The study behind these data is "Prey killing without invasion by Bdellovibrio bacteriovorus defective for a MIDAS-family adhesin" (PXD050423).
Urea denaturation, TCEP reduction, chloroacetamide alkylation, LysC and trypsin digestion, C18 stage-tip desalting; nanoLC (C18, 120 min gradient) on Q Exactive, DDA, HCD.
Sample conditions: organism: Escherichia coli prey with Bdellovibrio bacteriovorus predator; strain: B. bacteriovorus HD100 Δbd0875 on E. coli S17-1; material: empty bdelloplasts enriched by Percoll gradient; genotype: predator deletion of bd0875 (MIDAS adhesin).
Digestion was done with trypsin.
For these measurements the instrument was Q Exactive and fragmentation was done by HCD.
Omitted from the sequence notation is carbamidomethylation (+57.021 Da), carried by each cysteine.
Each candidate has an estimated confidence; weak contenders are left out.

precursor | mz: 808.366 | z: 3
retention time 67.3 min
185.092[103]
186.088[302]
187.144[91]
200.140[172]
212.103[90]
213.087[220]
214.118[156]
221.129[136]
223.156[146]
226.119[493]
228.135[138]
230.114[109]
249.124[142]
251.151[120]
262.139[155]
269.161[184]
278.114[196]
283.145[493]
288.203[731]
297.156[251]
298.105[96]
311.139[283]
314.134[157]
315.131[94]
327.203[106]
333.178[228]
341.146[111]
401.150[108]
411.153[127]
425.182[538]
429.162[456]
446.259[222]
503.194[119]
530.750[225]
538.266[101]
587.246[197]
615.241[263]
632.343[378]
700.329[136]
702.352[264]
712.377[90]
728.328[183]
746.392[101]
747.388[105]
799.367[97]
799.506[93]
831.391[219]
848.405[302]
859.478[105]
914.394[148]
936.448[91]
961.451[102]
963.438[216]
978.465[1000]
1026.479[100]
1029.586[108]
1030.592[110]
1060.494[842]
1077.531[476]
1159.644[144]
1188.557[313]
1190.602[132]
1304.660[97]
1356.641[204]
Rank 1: GQEGMTFSTQPAGAPDTDWLADK (prob. 0.99)
Matched intensity: 42%
Bond coverage: 13 of 22
Precursor neutral mass: 2422.076 Da
Peak identities:
b(2)	186.088
internal PAG	226.119
y(2)	262.139
internal QPA	297.156
b(3)-NH3	298.105
internal PDT	314.134
b(3)	315.131
y(3)	333.178
internal GAPD	341.146
internal PDTD	429.162
y(4)	446.259
b(5)	503.194
y(9)^2	530.750
internal PDTDW	615.241
y(5)	632.343
internal PDTDWL	728.328
y(7)-NH3	831.391
y(7)	848.405
y(8)	963.438
y(19)^2	1026.479
y(9)	1060.494
y(11)	1188.557
y(13)	1356.641